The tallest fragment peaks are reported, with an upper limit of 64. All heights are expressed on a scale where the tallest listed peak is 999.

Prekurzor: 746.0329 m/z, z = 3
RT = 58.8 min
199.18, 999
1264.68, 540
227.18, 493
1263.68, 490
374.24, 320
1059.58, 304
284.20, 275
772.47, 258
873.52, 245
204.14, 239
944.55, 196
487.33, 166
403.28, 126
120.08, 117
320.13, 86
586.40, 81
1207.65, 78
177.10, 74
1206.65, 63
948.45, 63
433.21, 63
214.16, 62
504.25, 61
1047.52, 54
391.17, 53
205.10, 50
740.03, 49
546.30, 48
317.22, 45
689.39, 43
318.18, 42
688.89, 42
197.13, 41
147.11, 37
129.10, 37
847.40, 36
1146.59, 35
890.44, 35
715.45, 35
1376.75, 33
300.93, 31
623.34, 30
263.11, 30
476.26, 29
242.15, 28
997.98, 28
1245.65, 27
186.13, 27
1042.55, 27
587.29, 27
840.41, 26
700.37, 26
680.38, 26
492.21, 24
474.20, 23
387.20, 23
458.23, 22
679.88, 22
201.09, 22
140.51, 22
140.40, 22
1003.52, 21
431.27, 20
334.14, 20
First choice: QLAEDGMTMLVVTHEMGFAR, 90%
PTMs: none | Elemental formula: C95H154N26O30S3 | Mass error: +12.6 ppm | Share of listed intensity explained: 7% | Measured neutral mass: 2235.077 Da
Peak assignments:
847.40: y7
948.45: y8
1047.52: y9
1146.59: y10
840.41: y15^2
242.15: b2
214.16: a2
740.03: precursor-H2O^3
120.08: F immonium
Probable co-eluting peptide: ILGFDATGEVIGLGK/2 at m/z 745.43, with y1 147.11, y2 204.14, b2 227.18, b3 284.20, y3 317.22, y4 374.24, b4 431.27, y5 487.33, b5 546.30, y6 586.40, y7 715.45, y8 772.47, y9 873.52, y10 944.55, b10 1003.52, y11 1059.58, y12 1206.65, y13 1263.68, y14 1376.75

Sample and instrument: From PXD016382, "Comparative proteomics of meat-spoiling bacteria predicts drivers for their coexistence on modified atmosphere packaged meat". Experimental condition: material: bacterial cells; medium: meat simulation medium; time: exponential growth phase. The enzyme used for digestion was trypsin. Tandem mass spectra were obtained on Q Exactive HF-X by means of HCD fragmentation.